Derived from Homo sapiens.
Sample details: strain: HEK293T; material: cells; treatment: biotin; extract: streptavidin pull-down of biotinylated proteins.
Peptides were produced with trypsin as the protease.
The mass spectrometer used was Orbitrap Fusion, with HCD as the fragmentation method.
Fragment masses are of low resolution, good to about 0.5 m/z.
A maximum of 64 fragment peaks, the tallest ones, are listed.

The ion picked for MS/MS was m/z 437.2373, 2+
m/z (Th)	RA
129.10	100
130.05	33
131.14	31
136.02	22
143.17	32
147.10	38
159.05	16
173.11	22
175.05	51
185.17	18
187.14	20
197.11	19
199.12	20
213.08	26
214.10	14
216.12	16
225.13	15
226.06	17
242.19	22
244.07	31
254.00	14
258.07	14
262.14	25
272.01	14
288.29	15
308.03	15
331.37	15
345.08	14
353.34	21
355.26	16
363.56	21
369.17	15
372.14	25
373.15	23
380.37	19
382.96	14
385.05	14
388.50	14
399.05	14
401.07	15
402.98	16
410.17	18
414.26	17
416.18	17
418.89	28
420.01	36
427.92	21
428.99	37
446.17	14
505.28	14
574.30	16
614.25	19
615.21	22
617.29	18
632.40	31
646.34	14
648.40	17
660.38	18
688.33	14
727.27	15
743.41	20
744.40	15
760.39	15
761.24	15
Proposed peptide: KELGDSPK 0.75; or other 0.25
Measured neutral mass: 872.460 Da
Peaks accounted for: y1-H2O 129.10, y1 147.10, y2-H2O 226.06, y2 244.07, b2 258.07, b4-H2O 410.17, parent-NH3²⁺ 428.99, y4 446.17, b7 727.27